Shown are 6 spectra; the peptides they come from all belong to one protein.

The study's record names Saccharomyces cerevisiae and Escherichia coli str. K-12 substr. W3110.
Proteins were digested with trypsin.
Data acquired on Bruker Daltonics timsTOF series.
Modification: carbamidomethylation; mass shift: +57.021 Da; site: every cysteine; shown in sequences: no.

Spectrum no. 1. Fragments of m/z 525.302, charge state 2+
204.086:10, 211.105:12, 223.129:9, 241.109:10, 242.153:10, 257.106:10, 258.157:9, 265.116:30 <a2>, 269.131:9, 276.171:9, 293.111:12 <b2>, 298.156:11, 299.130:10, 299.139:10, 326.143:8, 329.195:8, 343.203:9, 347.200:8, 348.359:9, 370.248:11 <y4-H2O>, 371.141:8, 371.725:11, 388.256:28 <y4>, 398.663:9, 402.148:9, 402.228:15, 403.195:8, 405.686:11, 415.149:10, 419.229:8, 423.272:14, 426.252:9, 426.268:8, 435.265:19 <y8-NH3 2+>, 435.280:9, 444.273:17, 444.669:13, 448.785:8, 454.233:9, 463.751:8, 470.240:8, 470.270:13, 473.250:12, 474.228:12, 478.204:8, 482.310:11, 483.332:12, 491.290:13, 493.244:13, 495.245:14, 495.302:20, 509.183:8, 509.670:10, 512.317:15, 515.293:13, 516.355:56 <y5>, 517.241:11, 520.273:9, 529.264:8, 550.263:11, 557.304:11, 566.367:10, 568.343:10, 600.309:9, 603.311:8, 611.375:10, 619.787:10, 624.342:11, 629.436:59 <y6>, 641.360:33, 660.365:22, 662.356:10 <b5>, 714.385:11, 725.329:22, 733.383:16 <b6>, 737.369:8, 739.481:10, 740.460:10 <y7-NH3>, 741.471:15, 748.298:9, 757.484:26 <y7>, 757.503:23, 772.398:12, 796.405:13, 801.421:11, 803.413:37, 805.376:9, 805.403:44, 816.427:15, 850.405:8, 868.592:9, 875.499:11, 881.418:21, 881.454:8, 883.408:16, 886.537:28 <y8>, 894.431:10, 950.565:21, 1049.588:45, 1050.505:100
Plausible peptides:
1. YEQIKAAVK [confident]

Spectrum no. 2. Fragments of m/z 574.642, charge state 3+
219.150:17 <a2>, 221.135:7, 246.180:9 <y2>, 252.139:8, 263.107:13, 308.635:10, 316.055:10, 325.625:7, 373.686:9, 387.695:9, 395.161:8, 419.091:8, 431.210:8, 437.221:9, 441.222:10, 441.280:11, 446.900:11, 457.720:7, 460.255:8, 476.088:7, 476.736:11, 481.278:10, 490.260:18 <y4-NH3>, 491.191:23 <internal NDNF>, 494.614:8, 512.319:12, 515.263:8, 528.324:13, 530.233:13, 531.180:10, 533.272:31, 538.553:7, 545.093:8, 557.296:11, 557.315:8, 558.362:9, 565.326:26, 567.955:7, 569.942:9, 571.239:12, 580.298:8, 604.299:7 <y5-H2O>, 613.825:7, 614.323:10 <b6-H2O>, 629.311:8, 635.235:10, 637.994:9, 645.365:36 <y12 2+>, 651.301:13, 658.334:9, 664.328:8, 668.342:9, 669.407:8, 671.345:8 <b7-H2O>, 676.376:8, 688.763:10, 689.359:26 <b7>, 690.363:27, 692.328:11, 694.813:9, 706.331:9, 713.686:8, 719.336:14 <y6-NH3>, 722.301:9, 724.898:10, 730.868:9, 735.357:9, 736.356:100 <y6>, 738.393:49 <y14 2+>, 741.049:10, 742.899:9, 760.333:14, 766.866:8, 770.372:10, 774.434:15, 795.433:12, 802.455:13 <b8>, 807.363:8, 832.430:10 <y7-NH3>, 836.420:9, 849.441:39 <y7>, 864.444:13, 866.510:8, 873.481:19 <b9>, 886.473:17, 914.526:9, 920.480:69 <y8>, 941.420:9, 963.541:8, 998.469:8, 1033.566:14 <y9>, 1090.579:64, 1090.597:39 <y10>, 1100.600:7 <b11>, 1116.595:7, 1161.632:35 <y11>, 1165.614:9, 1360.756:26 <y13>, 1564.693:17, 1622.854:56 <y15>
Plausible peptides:
1. VFDAKAGIALNDNFVK [confident]

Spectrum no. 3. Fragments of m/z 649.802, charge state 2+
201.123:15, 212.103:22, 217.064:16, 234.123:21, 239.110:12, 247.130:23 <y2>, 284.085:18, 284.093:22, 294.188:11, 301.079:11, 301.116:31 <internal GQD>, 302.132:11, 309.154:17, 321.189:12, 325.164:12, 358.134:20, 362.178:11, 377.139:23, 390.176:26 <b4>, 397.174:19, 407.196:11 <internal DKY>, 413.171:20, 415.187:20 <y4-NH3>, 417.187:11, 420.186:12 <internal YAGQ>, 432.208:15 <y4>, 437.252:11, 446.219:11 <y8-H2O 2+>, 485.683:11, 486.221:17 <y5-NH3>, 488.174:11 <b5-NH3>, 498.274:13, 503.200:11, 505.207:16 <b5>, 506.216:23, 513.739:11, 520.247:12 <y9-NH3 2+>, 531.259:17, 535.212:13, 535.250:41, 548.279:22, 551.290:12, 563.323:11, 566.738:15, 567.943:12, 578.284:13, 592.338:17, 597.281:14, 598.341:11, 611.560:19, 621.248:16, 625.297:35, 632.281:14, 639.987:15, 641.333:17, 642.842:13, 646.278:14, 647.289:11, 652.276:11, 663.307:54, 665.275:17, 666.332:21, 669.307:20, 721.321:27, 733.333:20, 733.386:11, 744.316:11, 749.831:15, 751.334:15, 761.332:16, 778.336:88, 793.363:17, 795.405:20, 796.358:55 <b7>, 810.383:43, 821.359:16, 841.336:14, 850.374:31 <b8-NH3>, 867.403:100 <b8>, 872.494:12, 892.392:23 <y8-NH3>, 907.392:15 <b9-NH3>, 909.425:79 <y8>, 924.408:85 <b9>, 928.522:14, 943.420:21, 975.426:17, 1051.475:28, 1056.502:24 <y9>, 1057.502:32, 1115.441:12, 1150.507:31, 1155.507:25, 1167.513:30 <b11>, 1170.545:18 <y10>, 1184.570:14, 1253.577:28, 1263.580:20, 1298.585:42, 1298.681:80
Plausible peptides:
1. GANFDKYAGQDI [confident]

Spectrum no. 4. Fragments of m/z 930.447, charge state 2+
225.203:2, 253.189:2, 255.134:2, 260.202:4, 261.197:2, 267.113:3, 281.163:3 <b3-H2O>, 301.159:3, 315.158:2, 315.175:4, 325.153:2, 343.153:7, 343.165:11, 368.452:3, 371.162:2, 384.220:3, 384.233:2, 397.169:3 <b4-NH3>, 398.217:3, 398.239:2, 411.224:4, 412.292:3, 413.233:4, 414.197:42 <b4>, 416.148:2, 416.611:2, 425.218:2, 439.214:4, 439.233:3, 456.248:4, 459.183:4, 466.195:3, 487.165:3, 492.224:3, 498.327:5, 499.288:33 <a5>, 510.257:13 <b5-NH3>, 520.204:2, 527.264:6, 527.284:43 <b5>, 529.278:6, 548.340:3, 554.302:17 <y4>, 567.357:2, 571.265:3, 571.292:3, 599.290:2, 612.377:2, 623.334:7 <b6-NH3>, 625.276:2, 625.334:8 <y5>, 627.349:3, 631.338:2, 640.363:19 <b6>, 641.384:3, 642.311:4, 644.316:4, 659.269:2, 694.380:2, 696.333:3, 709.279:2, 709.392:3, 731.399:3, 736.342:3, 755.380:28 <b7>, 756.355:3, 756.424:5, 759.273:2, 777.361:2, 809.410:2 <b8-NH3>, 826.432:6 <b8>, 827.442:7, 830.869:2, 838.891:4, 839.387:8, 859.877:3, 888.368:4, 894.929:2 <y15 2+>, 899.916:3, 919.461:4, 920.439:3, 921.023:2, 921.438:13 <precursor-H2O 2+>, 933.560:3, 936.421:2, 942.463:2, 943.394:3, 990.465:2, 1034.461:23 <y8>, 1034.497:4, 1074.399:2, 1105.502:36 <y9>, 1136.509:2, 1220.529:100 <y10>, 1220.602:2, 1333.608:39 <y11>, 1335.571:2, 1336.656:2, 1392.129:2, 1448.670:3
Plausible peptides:
1. AINDLLDADYMAYMLK [confident]

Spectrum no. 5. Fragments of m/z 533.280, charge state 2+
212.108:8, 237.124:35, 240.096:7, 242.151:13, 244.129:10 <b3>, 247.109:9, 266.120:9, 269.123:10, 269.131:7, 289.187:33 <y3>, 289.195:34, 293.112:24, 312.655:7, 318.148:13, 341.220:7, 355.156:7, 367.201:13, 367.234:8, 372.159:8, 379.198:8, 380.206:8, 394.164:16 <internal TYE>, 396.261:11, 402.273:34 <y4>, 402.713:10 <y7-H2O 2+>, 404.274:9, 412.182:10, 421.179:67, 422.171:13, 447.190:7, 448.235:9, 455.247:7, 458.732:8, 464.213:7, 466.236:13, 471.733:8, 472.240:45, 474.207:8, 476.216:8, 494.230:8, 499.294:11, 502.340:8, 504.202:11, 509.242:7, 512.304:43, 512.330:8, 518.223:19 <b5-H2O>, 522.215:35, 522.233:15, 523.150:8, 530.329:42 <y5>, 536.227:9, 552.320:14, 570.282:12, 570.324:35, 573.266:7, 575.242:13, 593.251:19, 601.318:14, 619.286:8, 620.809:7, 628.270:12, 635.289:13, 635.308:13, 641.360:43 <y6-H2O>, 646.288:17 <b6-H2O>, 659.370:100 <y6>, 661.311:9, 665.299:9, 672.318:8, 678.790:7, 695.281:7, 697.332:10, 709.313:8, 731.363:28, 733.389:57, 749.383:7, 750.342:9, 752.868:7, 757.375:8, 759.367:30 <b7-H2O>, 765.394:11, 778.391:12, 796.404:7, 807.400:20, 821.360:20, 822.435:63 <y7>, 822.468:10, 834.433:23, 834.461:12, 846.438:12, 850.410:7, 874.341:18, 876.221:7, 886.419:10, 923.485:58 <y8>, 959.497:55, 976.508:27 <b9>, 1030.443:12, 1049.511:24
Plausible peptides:
1. AATYEQIKAA [confident]

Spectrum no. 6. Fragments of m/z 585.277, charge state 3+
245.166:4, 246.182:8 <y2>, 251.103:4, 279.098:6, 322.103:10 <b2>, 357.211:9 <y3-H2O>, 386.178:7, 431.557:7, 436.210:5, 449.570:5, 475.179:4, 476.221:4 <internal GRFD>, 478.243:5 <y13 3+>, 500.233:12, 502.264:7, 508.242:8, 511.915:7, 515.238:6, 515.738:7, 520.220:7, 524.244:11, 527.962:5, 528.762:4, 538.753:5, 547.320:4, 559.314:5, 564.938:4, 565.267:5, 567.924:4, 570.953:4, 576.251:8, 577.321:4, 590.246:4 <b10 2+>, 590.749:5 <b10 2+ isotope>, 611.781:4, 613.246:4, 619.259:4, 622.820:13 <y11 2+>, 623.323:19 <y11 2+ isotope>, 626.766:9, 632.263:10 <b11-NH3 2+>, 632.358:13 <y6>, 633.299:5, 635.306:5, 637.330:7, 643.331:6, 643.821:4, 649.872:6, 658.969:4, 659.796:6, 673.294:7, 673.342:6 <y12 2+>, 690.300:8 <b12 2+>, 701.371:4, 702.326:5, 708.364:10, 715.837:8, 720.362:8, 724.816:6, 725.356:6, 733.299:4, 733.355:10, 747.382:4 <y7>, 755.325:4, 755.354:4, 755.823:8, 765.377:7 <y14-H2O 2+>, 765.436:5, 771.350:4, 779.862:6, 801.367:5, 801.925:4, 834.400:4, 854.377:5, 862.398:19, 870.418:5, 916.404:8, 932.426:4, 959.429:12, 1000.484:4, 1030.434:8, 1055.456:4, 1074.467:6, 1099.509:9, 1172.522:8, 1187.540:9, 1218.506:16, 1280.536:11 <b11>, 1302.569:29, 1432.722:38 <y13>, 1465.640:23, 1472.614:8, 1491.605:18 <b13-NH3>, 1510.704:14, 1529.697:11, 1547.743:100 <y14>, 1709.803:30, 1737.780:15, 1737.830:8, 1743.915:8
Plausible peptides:
1. (carb)-YDSTHGRFDGTVEVK [probable]

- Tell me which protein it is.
  Glyceraldehyde-3-phosphate dehydrogenase A (gapA, P0A9B4, Escherichia coli).

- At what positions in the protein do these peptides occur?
  AINDLLDADYMAYMLK (31-46), YDSTHGRFDGTVEVK (47-61), GANFDKYAGQDI (133-144), AATYEQIKAA (250-259), YEQIKAAVK (253-261), VFDAKAGIALNDNFVK (292-307).

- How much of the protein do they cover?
  They cover 21% of the protein, 71 of its 331 residues.